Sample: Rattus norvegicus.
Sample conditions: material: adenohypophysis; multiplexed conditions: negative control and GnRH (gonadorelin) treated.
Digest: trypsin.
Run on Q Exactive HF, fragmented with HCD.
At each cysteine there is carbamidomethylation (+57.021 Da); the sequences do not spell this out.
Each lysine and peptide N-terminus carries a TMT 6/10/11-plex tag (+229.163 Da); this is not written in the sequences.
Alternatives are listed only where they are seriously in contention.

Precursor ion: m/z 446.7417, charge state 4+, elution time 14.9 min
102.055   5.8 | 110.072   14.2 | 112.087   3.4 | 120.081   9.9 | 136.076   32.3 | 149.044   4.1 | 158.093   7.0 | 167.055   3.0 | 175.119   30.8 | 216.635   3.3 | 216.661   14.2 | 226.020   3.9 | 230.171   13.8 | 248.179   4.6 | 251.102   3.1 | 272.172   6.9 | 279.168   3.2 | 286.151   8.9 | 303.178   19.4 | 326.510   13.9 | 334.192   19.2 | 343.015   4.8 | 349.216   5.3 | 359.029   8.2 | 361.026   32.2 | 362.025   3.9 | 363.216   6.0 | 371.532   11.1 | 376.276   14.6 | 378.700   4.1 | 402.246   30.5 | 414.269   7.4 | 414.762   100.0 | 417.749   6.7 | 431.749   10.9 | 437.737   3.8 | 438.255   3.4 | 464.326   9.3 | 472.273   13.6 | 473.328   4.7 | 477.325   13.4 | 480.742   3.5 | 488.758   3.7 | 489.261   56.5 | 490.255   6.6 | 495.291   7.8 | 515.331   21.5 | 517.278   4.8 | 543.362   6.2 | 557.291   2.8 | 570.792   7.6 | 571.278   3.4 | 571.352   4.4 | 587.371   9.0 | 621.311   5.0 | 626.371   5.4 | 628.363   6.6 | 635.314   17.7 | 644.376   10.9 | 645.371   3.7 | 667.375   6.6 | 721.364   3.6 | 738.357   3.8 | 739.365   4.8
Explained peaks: immonium E 102.055; immonium H 110.072; immonium R-17 112.087; immonium Y 136.076; y1-17 158.093; y1 175.119; intact tag 230.171; y2-17 286.151; y2 303.178; b6(3+) 326.510; b4(2+) 363.216; y3 402.246; b5(2+) 431.749; b6-17(2+) 480.742; b6(2+) 489.261; y4 515.331; b7(2+) 570.792; b8(2+) 635.314; y5 644.376
Proposed peptide: RNPQHDYELVQR
Estimated probability: 0.99
Elemental formula: C74[13C]4H123N24[15N]O23
Theoretical neutral mass: 1782.9328 Da
Error: +2.7 ppm
Explained intensity: 43%
Bonds covered: 8 of 11
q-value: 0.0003
Protein match: Mitogen-activated protein kinase kinase kinase kinase (Map4k5, A0A8I6AJ75)
Position in protein: 14-25
Organism: Rattus norvegicus